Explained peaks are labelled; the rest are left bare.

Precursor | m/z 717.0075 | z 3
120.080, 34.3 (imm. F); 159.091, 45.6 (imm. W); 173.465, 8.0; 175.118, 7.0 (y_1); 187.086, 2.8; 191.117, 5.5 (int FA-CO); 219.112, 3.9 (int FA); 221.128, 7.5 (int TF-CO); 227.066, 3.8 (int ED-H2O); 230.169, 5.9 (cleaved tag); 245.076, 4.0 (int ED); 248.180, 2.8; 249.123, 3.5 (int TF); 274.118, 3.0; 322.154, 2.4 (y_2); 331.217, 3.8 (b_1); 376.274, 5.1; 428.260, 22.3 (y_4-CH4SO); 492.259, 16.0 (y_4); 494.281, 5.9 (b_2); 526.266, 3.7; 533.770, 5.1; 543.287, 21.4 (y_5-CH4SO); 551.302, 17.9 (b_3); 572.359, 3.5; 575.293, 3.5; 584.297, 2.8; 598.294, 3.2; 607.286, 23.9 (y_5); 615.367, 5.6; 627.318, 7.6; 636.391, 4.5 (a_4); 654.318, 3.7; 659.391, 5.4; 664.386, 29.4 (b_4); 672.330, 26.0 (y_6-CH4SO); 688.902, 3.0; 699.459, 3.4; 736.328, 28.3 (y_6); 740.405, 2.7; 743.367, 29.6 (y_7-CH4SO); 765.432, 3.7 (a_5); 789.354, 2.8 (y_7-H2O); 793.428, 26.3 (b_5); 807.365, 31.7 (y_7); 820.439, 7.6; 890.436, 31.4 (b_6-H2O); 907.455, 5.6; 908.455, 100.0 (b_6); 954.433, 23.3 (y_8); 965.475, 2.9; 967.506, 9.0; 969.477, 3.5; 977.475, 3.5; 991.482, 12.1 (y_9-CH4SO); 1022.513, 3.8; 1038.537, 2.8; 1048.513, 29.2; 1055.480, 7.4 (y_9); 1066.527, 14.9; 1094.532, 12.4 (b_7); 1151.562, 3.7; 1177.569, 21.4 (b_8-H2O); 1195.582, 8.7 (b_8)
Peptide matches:
- [+229.1629]-TYGLEDWTFAEN[+0.9840]GLM[+15.9949]R - 99%
Theoretical neutral mass: 2148.0037 Da
Matched intensity: 80%
Bonds covered: 14 of 15
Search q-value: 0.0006
Measured neutral mass: 2148.001 Da
Stretches of unproven order: G13-L14

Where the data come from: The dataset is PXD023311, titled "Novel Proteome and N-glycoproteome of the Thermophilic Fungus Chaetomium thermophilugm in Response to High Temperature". Source species: Thermochaetoides thermophila. Sample conditions: strain: CGMCC 3.17990; material: mycelium; medium: CCM medium; time: 3 days growth; temperature: 30, 50 and 55 °C mixed in one TMT set; fraction: 10. Enzyme used for proteolysis: trypsin. Acquisition: HCD on Q Exactive Plus.